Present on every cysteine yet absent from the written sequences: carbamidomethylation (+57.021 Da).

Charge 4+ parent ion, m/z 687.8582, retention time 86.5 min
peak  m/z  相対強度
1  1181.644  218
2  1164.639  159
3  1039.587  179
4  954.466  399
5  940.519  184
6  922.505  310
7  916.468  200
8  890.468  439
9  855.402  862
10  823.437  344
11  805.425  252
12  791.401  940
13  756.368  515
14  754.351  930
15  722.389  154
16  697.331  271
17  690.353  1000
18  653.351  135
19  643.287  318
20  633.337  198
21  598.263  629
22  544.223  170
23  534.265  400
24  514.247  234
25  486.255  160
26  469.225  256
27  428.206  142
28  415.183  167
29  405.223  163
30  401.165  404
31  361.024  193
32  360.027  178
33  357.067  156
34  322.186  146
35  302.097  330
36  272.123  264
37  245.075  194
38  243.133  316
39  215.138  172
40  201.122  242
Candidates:
#1 VGDEIEIVGLRPTQSTVVTGVEM[Oxidation]FR, 99%
PTMs: oxidation on M23
Explained intensity: 80%
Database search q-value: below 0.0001
Organism: Nitrospira moscoviensis
Observed mass: 2747.404 Da
Order not shown by the fragments: V1-D3, V8-R11, P12-V17, F24-R25
Marked peaks:
322.19 y(2) +FR
469.23 y(3) +M[Oxidation]
598.26 y(4) +E
697.33 y(5) +V
754.35 y(6) +G
855.40 y(7) +T
428.21 y(7)(2+)
954.47 y(8) +V
272.12 b(3) +VGD
401.17 b(4) +E
514.25 b(5) +I
643.29 b(6) +E
756.37 b(7) +I
1181.64 b(11)
405.22 y(3)-64
534.27 y(4)-64
633.34 y(5)-64
690.35 y(6)-64
791.40 y(7)-64
890.47 y(8)-64
486.26 a(5)
201.12 int. TV
215.14 int. EI-28
243.13 int. EI
245.08 int. DE
302.10 int. GDE
415.18 int. GDEI

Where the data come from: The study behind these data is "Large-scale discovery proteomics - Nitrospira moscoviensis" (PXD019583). Organism: Nitrospira moscoviensis. Recorded for this sample: run type: fraction series; strain: M-1; genome: NZ_CP011801.1; material: cells; medium: NOB mineral salts medium with nitrite; setting: membrane bioreactor, steady state; extract: soluble protein fraction, high pH reversed-phase fractionated; fraction: high pH fraction 6. enzyme=trypsin. Spectrometer: Q Exactive.